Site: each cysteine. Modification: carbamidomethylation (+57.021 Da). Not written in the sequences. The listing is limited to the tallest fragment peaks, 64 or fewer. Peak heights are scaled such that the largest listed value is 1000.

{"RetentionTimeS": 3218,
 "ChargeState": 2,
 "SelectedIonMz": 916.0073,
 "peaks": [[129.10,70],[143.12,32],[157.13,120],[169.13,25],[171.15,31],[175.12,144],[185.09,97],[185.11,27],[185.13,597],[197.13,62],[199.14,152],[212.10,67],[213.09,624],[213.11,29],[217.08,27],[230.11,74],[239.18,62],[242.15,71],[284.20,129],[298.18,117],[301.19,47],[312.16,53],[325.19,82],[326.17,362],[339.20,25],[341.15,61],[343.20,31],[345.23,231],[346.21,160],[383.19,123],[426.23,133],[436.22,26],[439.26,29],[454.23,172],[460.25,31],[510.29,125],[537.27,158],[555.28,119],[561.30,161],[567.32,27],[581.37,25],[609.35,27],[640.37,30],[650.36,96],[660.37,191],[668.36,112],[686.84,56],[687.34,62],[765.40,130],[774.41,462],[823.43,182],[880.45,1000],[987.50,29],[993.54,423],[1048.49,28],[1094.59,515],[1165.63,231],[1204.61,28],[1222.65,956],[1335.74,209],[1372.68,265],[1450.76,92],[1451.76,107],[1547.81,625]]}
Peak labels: 175.12: y1; 345.23: y3; 460.25: y4; 561.30: y5; 660.37: y6; 823.43: y7; 880.45: y8; 993.54: y9; 1094.59: y10; 1165.63: y11; 1222.65: y12; 1335.74: y13; 668.36: y13^2; 1450.76: y14; 1547.81: y15; 774.41: y15^2; 185.13: b2; 284.20: b3; 765.40: y15-18^2; 157.13: a2; 169.13: VP-28 internal; 185.09: PD-28 internal; 197.13: VP internal; 212.10: GAT-18 internal; 213.09: PD internal; 217.08: TD internal; 230.11: GAT internal; 242.15: IGA internal; 312.16: VPD internal; 326.17: PDI internal; 343.20: IGAT internal; 383.19: AVPD internal; 454.23: PDIGA internal; 555.28: PDIGAT internal; 1451.76: y14 isotope
Best candidate: LAVPDIGATLGYVTDAVR
Chance of being right: 0.99
Could also be: none close
Molecular formula: C82H135N21O26; Explained intensity: 81%; Bonds covered: 15 of 17; From protein: Uroporphyrinogen decarboxylase (hemE, A0AB73FQT8)

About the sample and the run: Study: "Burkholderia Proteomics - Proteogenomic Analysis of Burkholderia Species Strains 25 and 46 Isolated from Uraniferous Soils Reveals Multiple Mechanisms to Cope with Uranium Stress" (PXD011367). Sample species: Burkholderia sp. H5.7(2011). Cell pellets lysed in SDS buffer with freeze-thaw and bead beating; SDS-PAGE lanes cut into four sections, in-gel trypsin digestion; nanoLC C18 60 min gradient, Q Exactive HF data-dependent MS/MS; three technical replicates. Sample details: strain: SRS-46; genome: SAMN08567954; material: cells; treatment: untreated (no uranium); dose: 0 µM uranium; time: 1 day; medium: 4 M medium with 0.04% yeast extract. Cleavage enzyme: trypsin.